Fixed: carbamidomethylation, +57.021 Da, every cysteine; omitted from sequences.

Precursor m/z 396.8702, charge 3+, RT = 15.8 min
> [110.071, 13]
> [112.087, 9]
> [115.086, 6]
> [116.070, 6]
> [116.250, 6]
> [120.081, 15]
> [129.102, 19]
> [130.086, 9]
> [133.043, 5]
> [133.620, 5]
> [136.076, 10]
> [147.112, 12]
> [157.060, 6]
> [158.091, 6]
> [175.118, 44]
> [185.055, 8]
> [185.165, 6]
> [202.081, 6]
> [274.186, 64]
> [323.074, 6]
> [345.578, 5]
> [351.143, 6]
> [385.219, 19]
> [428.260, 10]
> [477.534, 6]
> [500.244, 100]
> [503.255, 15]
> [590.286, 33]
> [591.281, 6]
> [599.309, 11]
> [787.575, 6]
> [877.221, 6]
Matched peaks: 175.118 -> y1 +R; 274.186 -> y2 +V; 503.255 -> y4 +ND; 590.286 -> y5 +S; 385.219 -> b3 +RLD; 500.244 -> b4 +D; 599.309 -> b5 +V; 158.091 -> y1-NH3; 202.081 -> SN internal; 112.087 -> R-NH3 immonium
Potential peptides:
1. RLDDVSNDVR (firm)
PTMs: none
Molecular formula: C47H81N17O19
Precursor error: -0.6 ppm
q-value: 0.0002
Protein: Dynein axonemal assembly factor 5 (DNAAF5, Q86Y56)
Protein's organism: Homo sapiens
Order taken from the database: R1-D3, N7-D8

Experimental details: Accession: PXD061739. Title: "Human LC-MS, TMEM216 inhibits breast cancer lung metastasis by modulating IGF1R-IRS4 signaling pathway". Biological source: Homo sapiens. Experimental condition: strain: 293FT; material: cells; genotype: Flag-TMEM216 expression; treatment: Flag pull-down, bait TMEM216; extract: anti-Flag affinity eluate, SDS-PAGE gel band. Proteins were subjected to digestion with trypsin. The fragmentation method was HCD, and the measurements were made on Q Exactive.